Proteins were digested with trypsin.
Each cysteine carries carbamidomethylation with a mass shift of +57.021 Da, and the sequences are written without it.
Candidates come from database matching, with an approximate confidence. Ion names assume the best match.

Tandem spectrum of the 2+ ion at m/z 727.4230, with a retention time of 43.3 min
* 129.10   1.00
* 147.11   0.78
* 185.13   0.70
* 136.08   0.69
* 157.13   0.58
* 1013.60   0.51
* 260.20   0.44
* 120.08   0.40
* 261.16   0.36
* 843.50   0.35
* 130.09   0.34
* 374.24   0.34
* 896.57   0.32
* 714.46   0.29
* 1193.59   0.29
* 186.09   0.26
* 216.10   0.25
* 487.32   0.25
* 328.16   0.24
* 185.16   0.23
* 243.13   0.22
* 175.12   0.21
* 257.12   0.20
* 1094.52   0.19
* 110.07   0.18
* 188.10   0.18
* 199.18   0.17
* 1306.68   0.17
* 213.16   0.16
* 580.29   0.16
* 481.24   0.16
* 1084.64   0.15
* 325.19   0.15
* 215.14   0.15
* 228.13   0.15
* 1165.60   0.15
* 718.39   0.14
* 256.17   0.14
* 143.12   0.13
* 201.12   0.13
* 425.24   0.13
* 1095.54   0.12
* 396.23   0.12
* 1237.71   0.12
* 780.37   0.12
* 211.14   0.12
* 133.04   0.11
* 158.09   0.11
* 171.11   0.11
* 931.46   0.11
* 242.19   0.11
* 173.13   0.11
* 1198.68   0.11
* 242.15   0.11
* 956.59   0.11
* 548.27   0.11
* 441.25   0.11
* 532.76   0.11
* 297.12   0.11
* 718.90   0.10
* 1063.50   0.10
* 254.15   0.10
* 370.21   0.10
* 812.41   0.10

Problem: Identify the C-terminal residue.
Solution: Lysine, written K.

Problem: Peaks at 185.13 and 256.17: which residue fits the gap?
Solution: The step is 71.04; alanine (A) has residue mass 71.04 and matches it.

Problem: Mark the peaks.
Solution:
147.11  y1
261.16  y2
374.24  y3
487.32  y4
843.50  y8
956.59  y9
1013.60  y10
1084.64  y11
1198.68  y12
185.13  b2
256.17  b3
370.21  b4
441.25  b5
129.10  y1-H2O
130.09  y1-NH3
481.24  b6-NH3
157.13  a2
718.90  parent-NH3 2+
228.13  int(GAV)
242.15  int(AGL)
257.12  int(AAN)
328.16  int(AANA)

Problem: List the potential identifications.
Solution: IAANAGLEGAVIINK
Probability: 0.99

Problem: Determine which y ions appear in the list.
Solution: y1, y2, y3, y4, y8, y9, y10, y11 and y12.

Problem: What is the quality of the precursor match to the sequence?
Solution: A theoretical m/z of 727.4223 puts the error at +1.0 ppm.

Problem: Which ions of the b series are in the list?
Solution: b2, b3, b4 and b5.